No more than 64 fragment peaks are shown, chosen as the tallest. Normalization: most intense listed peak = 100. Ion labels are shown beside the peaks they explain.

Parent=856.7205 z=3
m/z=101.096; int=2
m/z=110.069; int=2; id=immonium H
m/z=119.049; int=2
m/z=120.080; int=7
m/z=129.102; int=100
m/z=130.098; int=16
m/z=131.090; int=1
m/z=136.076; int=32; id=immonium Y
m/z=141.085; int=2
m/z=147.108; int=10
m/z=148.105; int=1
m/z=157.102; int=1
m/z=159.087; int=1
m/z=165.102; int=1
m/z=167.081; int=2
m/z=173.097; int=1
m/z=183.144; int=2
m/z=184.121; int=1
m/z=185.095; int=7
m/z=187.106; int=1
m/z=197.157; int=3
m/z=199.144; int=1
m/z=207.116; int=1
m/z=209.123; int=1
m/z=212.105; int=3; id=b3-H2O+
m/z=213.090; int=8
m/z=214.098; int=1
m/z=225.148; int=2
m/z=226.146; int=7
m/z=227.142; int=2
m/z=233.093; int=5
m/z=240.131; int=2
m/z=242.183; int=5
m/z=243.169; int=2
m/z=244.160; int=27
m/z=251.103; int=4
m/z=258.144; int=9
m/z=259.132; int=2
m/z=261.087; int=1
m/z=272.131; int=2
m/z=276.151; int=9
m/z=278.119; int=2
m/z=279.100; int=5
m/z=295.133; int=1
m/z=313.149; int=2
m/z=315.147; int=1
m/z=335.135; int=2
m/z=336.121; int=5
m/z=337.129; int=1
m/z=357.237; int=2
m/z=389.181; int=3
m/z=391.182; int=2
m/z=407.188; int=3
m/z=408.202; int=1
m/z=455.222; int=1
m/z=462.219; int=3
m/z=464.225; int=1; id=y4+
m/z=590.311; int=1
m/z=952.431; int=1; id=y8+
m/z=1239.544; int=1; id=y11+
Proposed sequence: GTAGDALIEGSVEEGTEYTSHTGMR
Confidence: low
Observed mass: 2567.140 Da

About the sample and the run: Enzyme: trypsin. Analysis was carried out on Q Exactive HF-X.